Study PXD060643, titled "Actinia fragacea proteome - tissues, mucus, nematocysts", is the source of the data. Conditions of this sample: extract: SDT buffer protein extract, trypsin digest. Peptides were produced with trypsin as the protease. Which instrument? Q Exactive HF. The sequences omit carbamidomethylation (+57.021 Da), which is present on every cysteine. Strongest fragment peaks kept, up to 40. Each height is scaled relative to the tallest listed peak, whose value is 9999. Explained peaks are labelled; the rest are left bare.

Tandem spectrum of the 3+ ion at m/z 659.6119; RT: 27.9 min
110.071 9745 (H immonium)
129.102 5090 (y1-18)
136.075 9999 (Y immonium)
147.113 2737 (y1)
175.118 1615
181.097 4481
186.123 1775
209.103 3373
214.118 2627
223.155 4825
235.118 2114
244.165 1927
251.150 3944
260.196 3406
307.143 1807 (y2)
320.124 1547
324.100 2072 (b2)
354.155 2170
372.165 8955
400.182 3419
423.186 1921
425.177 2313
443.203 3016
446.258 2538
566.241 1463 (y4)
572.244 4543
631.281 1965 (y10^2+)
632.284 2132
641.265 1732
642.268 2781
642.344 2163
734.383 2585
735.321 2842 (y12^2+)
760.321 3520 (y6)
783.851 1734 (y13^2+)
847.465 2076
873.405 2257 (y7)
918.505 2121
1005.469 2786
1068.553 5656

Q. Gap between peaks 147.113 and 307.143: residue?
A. Gap: 160.030 | Match: cysteine (C) with carbamidomethylation | Residue mass: 160.031

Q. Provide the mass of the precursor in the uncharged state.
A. 1975.814 Da, the result of (m/z minus 1.00728) times 3.

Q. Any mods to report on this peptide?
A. Modifications to report: none.

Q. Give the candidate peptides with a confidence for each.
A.
1. YCSPHADCILGHCVCK (99%)

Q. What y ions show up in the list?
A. y1, y2, y4, y6, y7, y10, y12 and y13.